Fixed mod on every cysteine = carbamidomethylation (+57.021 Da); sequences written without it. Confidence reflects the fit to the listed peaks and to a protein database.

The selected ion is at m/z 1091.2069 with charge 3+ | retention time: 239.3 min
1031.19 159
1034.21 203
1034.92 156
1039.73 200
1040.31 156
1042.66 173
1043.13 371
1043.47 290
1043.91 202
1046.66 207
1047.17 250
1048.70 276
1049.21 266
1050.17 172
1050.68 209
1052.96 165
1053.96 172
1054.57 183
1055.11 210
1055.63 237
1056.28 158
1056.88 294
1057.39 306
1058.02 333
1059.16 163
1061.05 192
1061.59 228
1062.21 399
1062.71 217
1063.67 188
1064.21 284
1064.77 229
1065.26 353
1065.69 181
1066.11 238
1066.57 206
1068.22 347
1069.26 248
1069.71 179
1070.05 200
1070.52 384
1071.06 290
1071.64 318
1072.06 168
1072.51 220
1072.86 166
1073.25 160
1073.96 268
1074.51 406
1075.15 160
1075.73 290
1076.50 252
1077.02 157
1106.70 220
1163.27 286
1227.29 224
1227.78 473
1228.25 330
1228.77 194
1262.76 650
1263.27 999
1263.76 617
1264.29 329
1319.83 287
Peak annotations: 1074.51 y9, 1048.70 y18++, 1227.29 y21++ +ELD, 1262.76 y22++ +A, 1061.59 b10
Proposed peptide: TAFEDAIAELDNVAEDSYKDSTLIMQLLR [tentative]

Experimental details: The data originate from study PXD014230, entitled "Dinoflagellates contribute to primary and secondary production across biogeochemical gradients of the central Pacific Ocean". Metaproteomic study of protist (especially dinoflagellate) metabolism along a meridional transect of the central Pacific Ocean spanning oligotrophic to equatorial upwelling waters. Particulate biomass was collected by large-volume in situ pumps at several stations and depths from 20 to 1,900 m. Cleavage enzyme: trypsin. The data come from Orbitrap Fusion. The fragment scans are low resolution (about ±0.5 m/z).